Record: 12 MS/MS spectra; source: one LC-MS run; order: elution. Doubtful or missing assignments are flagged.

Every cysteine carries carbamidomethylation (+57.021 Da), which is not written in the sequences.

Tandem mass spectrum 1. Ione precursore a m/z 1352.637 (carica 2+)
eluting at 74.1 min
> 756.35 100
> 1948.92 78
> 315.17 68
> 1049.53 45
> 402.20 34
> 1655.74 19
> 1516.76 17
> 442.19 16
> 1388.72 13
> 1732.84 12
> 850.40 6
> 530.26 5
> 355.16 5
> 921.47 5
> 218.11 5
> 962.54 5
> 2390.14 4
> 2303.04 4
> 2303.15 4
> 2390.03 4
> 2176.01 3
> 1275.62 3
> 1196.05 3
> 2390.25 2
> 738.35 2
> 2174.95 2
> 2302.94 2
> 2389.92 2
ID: AKPAPAQEQQPELQSESEPEQSPAQ
Confidence in the match: 90%
Alternatives: n/a
Explained peaks: 218.11 y2; 315.17 y3; 402.20 y4; 530.26 y5; 756.35 y7; 1655.74 y15; 921.47 b9; 1049.53 b10; 1275.62 b12; 1388.72 b13; 1516.76 b14; 1732.84 b16; 1948.92 b18; 2303.04 b21; 2390.14 b22; 738.35 y7-H2O; 355.16 int(QPE); 442.19 int(PEQS)

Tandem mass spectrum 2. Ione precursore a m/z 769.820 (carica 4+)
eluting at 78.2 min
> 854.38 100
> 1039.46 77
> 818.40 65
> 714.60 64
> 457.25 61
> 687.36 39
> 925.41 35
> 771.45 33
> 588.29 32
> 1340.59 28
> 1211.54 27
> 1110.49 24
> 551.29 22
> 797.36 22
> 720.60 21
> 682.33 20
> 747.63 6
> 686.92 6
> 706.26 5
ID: MMNHGQMMDHGDGHGHGGGNTVMVMPGQR
Confidence in the match: 60%
Alternatives: n/a
Explained peaks: 457.25 y4; 588.29 y5; 687.36 y6; 818.40 y7; 686.92 b20 3+; 720.60 b21 3+

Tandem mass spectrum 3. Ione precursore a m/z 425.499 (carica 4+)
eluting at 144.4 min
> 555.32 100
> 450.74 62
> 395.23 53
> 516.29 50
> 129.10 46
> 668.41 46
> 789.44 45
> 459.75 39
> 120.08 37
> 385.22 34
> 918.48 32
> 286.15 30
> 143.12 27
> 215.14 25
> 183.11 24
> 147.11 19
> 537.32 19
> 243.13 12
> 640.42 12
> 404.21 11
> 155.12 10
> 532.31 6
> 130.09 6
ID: ERVLGLIESGIKEGAK
Confidence in the match: 99%
Alternatives: n/a
Explained peaks: 147.11 y1; 404.21 y4; 532.31 y5; 789.44 y8; 395.23 y8 2+; 918.48 y9; 459.75 y9 2+; 516.29 y10 2+; 286.15 b2; 385.22 b3; 555.32 b5; 668.41 b6; 129.10 y1-H2O; 130.09 y1-NH3; 450.74 y9-H2O 2+; 537.32 b5-H2O; 640.42 a6; 215.14 int(IE-CO); 243.13 int(IE)

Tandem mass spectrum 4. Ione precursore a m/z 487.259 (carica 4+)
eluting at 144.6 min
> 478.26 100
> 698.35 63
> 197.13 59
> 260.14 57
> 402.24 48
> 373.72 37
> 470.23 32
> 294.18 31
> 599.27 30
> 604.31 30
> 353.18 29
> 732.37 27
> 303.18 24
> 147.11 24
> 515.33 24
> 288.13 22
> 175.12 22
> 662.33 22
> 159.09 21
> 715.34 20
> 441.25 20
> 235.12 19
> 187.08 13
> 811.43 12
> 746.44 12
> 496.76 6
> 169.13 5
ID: TWQPHITVATIVEHEGK
Confidence in the match: 90%
Alternatives: n/a
Explained peaks: 147.11 y1; 470.23 y4; 599.27 y5; 698.35 y6; 811.43 y7; 288.13 b2; 260.14 a2; 159.09 W immonium

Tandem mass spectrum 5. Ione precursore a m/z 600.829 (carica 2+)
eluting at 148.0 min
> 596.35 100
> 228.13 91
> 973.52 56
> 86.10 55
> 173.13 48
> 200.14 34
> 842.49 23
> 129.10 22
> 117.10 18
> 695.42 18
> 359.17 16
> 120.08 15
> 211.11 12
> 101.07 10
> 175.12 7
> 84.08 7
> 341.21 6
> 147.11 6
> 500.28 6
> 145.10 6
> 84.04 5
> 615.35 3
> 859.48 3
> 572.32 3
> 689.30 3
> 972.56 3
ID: VQMFVPPLNR
Confidence in the match: 99%
Alternatives: n/a
Explained peaks: 175.12 y1; 596.35 y5; 695.42 y6; 842.49 y7; 973.52 y8; 228.13 b2; 359.17 b3; 211.11 b2-NH3; 200.14 a2; 84.04 Q-NH3 immonium; 86.10 L/I immonium; 101.07 Q immonium; 120.08 F immonium

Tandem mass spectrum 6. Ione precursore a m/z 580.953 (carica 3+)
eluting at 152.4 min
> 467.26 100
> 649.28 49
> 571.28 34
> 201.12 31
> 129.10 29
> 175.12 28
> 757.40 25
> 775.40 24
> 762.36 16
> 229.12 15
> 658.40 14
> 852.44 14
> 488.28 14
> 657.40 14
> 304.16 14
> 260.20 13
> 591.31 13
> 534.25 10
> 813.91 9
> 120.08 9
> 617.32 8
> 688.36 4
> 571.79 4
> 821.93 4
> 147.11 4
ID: KYDAIVASMIDTEER
Confidence in the match: 90%
Alternatives: n/a
Explained peaks: 175.12 y1; 304.16 y2; 534.25 y4; 649.28 y5; 762.36 y6; 591.31 b5
Likely co-fragmented peptide: LGCISHALLSAEAIER/3 at m/z 580.64, with 488.28 y4; 617.32 y5; 688.36 y6; 775.40 y7; 852.44 b8

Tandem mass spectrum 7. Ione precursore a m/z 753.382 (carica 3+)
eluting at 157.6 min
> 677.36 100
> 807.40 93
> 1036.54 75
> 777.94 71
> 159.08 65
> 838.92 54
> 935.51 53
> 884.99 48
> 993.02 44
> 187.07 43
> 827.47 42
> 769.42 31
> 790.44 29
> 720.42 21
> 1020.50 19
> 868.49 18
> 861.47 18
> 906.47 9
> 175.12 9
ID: DASDTDVDVALNRLNKLNER
Confidence in the match: 90%
Alternatives: n/a
Explained peaks: 175.12 y1; 720.42 y12 2+; 777.94 y13 2+; 827.47 y14 2+; 884.99 y15 2+; 935.51 y16 2+; 993.02 y17 2+; 1036.54 y18 2+; 187.07 b2; 868.49 y7-H2O; 769.42 y13-NH3 2+; 159.08 a2

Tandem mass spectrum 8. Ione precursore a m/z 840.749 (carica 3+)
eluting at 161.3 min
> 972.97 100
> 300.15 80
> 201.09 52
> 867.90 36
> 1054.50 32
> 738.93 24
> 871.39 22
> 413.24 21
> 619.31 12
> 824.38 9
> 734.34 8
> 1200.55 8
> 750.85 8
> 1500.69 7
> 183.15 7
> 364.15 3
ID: AEVIYPISFGGSVETVHDASGTQR
Confidence in the match: 90%
Alternatives: n/a
Explained peaks: 619.31 y6; 734.34 y7; 871.39 y8; 1200.55 y11; 1500.69 y15; 750.85 y15 2+; 824.38 y16 2+; 867.90 y17 2+; 972.97 y19 2+; 1054.50 y20 2+; 201.09 b2; 300.15 b3; 413.24 b4

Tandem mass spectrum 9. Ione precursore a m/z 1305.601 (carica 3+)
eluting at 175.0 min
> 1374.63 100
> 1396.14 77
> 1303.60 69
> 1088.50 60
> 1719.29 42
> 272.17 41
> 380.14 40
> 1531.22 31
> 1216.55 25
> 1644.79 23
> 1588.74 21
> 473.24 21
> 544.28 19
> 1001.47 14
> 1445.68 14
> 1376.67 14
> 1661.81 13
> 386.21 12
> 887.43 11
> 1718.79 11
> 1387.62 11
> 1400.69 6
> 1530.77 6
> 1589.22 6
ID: SYEVNFDGLVGPTHNYGGLSYGNVASQSNSQQASNPR
Confidence in the match: 90%
Alternatives: n/a
Explained peaks: 272.17 y2; 386.21 y3; 473.24 y4; 544.28 y5; 887.43 y8; 1001.47 y9; 1088.50 y10; 1216.55 y11; 1303.60 y12; 1374.63 y13; 1396.14 y27 2+; 1445.68 y28 2+; 1718.79 y33 2+; 380.14 b3; 1387.62 y27-NH3 2+; 1719.29 y33 2+ isotope

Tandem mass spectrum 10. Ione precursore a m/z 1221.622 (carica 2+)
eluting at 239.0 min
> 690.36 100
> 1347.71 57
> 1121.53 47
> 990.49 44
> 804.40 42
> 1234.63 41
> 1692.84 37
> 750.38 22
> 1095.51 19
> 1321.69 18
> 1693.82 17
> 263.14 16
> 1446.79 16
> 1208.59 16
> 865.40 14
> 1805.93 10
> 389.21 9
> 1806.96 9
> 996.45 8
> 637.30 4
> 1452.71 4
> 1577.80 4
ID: YVMDKIDMVLLMSVNPGFGGQK
Confidence in the match: 90%
Alternatives: n/a
Explained peaks: 389.21 y4; 690.36 y7; 804.40 y8; 990.49 y10; 1121.53 y11; 1234.63 y12; 1347.71 y13; 1446.79 y14; 1577.80 y15; 1692.84 y16; 1805.93 y17; 263.14 b2; 637.30 b5; 750.38 b6; 865.40 b7; 996.45 b8; 1095.51 b9; 1208.59 b10; 1321.69 b11; 1452.71 b12

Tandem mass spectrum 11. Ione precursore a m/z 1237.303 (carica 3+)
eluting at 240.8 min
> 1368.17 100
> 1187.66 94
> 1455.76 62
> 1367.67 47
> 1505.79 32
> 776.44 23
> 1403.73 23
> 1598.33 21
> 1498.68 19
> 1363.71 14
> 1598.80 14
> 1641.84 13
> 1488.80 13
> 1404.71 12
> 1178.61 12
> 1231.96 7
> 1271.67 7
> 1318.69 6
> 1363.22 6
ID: GVANSSGQVGQALADHPVYLAWGLMPEGKPLFPFR
Confidence in the match: 60%
Alternatives: n/a
Explained peaks: 776.44 y6; 1187.66 y10; 1318.69 y11; 1488.80 y13; 1363.22 y24 2+; 1455.76 y26 2+; 1363.71 y24 2+ isotope

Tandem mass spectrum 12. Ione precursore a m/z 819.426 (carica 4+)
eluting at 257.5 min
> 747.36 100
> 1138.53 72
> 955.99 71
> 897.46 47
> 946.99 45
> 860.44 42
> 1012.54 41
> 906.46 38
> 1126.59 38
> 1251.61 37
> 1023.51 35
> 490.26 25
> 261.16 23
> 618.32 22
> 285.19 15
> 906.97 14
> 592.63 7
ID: GKVPVLETEHGFLSETSVILDYIEQTQGGK
Confidence in the match: 90%
Alternatives: n/a
Explained peaks: 261.16 y3; 490.26 y5; 618.32 y6; 747.36 y7; 860.44 y8; 1023.51 y9; 1138.53 y10; 1251.61 y11; 285.19 b3; 906.46 b17 2+; 955.99 b18 2+; 1012.54 b19 2+; 1126.59 b21 2+; 897.46 b17-H2O 2+; 946.99 b18-H2O 2+

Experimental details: Species of origin: Pseudomonas putida KT2440. Recorded for this sample: strain: PaW85 (KT2440 isogenic); material: whole cells; genotype: rluA deletion; medium: M9 glucose + casamino acids; time: mid-log phase. The protein sample was treated with trypsin for digestion. Analysis was carried out on LTQ Orbitrap XL.